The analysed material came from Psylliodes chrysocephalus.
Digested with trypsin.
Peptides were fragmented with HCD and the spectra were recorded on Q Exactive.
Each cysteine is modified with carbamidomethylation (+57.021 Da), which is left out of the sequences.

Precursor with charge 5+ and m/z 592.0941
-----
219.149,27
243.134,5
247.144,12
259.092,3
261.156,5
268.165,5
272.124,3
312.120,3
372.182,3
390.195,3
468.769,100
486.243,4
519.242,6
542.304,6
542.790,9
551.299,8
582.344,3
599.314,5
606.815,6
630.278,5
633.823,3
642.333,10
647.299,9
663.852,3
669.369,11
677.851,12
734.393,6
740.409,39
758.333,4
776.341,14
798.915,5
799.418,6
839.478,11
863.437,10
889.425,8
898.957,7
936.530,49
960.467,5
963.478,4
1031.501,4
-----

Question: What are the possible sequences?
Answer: RLEAEKDELQAALEEAEAALEQEENK
Confidence in the match: secure

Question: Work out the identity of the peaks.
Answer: [(776.34, "y6"), (677.85, "b12++"), (863.44, "b15++"), (642.33, "b11++"), (542.79, "b9++"), (647.30, "y5"), (889.43, "y7"), (898.96, "b16++"), (519.24, "y4"), (734.39, "b13++"), (606.82, "b10++"), (799.42, "b14++ M+1"), (599.31, "b5"), (798.92, "b14++"), (960.47, "y8"), (630.28, "y5-NH3"), (261.16, "y2"), (1031.50, "y9"), (486.24, "b8++"), (758.33, "y6-H2O"), (963.48, "b17++"), (390.20, "y3"), (272.12, "AEA internal"), (633.82, "b11-NH3++")]